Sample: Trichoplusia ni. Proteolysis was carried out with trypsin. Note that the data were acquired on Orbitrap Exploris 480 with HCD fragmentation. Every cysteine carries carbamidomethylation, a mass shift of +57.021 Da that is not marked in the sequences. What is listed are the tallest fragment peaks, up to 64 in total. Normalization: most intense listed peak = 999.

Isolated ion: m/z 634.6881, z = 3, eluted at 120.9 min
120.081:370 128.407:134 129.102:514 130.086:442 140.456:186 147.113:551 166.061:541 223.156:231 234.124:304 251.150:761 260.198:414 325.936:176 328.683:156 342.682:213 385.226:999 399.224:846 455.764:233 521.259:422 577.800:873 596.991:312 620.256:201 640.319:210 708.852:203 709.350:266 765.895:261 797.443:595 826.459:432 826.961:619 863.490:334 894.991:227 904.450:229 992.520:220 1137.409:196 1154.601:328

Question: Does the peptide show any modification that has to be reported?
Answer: No, none.

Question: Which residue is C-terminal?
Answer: Lysine (K).

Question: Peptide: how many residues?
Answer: Length: 15 residues.

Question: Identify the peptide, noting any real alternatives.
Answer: IHIRNYLEDIFDIIK
Confidence: 99%
Other contenders: none

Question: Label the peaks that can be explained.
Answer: imm F 120.08; y1-H2O 129.10; y1-NH3 130.09; y1 147.11; a2 223.16; b2 251.15; y2 260.20; b6++ 399.22; b7++ 455.76; b9++ 577.80; y14+++ 596.99; b6 797.44; y13++ 826.46; y13++ isotope 826.96; y7 863.49; y14++ 894.99; y8 992.52; b9 1154.60